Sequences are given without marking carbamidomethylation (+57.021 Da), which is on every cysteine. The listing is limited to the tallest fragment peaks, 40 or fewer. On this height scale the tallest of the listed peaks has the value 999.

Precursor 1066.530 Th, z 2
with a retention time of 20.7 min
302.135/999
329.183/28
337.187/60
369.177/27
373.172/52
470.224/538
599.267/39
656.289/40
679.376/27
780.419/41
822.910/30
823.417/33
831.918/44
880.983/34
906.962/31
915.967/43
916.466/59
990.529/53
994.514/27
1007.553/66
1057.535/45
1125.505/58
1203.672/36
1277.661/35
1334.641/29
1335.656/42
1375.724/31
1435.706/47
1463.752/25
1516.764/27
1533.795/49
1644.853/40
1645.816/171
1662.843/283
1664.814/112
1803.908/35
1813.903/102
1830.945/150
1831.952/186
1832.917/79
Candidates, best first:
  QVTGPADKPLPVGDSAEPAPAD, 90%
Theoretical neutral mass: 2131.0433 Da; Share of listed intensity explained: 87%; Bonds covered: 10 of 21; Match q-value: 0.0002; Taxon: Myxococcus xanthus; Termini: one end was not made by the enzyme
Annotated peaks:
302.135/999 [y3]
329.183/28 [b3]
337.187/60 [PAPA internal]
369.177/27 [b4-17]
373.172/52 [y4]
470.224/538 [y5]
599.267/39 [y6]
656.289/40 [none]
679.376/27 [none]
780.419/41 [none]
822.910/30 [b17-18^2+]
823.417/33 [b17-17^2+]
831.918/44 [b17^2+]
880.983/34 [none]
906.962/31 [b19-18^2+]
915.967/43 [b19^2+]
916.466/59 [b19^2+ isotope]
990.529/53 [b10-17]
994.514/27 [none]
1007.553/66 [b10]
1057.535/45 [p-18^2+]
1125.505/58 [y12]
1203.672/36 [b12]
1277.661/35 [none]
1334.641/29 [none]
1335.656/42 [y14]
1375.724/31 [b14]
1435.706/47 [none]
1463.752/25 [y15]
1516.764/27 [b16-17]
1533.795/49 [b16]
1644.853/40 [none]
1645.816/171 [b17-17]
1662.843/283 [b17]
1664.814/112 [none]
1803.908/35 [y19]
1813.903/102 [b19-17]
1830.945/150 [b19]
1831.952/186 [b19 isotope]
1832.917/79 [none]

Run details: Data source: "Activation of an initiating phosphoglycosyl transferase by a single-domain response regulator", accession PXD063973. The origin of the sample is Myxococcus xanthus DK 1622. Experimental condition: strain: DK1622 background; material: cells. The sample was digested using trypsin. Instrument and fragmentation method: Orbitrap Exploris 480, HCD.